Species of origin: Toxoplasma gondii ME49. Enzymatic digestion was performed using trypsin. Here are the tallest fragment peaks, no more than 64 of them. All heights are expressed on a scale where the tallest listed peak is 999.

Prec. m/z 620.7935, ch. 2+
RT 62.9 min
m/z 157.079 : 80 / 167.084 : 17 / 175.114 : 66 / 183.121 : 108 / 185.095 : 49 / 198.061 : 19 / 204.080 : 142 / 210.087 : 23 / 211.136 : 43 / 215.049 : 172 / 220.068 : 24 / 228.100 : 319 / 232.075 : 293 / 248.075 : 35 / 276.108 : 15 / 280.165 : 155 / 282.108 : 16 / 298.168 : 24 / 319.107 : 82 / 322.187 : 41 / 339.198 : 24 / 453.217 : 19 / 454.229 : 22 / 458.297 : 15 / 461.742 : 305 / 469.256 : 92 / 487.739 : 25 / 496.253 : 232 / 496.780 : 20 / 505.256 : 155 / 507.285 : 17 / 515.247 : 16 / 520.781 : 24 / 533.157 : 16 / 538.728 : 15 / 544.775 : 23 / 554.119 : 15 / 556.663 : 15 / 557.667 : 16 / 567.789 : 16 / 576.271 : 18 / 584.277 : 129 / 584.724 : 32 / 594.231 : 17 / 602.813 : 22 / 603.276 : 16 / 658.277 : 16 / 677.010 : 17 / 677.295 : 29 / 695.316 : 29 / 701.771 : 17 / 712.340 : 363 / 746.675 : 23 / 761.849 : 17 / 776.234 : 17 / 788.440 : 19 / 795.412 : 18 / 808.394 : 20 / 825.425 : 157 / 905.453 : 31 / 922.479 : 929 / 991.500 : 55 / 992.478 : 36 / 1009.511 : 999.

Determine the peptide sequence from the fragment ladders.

Precursor m/z = 620.7935, charge = 2+, neutral mass = 1239.572 Da.

y series, reading in from the C-terminus, initial value water plus a proton (19.018):
y2 322.187: +303.169 = a gap consistent with F + R
y3 469.256: +147.069 = F
y4 584.277: +115.021 = D
y5 712.340: +128.063 = Q
y6 825.425: +113.085 = L/I
y7 922.479: +97.054 = P
y8 1009.511: +87.032 = S
Beyond the last y ion, up to the whole peptide (MH+): 231.07 = a gap consistent with A + C(+57.02)

Beginning at a proton (1.007), read the b ions from the N-terminus:
b2 232.075: +231.068 = a gap consistent with A + C(+57.02)
b3 319.107: +87.032 = S

Sequence with mass gaps: [gap 231.068]SPLQDF[gap 303.169]. I and L are not distinguished.

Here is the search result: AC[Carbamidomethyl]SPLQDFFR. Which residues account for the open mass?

AC[Carbamidomethyl] accounts for the 231.068 gap (calc. 231.068).
FR accounts for the 303.169 gap (calc. 303.170).
Total: 1239.571 Da calculated, 1239.572 Da from the precursor.

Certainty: 99%
Assigned peaks: a2 204.080, b2 232.075, b3 319.107, y2 322.187, int PLQD 454.229, y7^2 461.742, y3 469.256, y8-H2O^2 496.253, y8^2 505.256, y9-H2O^2 576.271, y4 584.277, y5-NH3 695.316, y5 712.340, y6-NH3 808.394, y6 825.425, y7-NH3 905.453, y7 922.479, y8-H2O 991.500, y8-NH3 992.478, y8 1009.511